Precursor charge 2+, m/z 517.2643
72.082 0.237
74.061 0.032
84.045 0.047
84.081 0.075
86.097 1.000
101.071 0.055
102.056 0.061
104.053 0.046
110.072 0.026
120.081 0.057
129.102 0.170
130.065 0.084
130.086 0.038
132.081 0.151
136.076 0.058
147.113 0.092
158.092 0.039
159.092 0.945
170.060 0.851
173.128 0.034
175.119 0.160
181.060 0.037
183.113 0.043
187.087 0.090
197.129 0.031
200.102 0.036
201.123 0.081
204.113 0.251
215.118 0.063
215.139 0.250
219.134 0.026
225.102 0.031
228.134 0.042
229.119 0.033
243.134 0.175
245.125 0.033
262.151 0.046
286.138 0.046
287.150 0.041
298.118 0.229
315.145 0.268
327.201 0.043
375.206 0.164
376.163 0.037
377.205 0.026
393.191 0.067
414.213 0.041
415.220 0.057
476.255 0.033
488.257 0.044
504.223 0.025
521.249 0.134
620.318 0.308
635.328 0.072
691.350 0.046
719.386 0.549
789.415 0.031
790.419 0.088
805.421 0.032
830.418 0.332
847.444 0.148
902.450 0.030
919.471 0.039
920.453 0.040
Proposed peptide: WQVVQMSR
Chance of being right: 99%
Mods: none
Elemental formula: C45H72N14O12S
Bonds covered: 7 of 7
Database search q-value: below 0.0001
Protein match: Acetyl-coenzyme A carboxylase carboxyl transferase subunit alpha (accA, Q1D555)
Protein positions: 61-68
Ion assignments: 72.082 = imm. V; 84.045 = imm. Q-NH3; 101.071 = imm. Q; 104.053 = imm. M; 158.092 = y1-NH3; 159.092 = imm. W; 175.119 = y1; 228.134 = int QV; 245.125 = y2-NH3; 262.151 = y2; 287.150 = a2; 298.118 = b2-NH3; 315.145 = b2; 327.201 = int QVV; 376.163 = y3-NH3; 393.191 = y3; 414.213 = b3; 415.220 = y7-H2O++; 504.223 = y4-NH3; 521.249 = y4; 620.318 = y5; 719.386 = y6; 830.418 = y7-NH3; 847.444 = y7

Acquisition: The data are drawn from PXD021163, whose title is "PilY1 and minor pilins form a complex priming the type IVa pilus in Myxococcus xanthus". The sample is from Myxococcus xanthus DK 1622. Sample details: strain: DK1622 derivative. Digest: trypsin. Run on Q Exactive.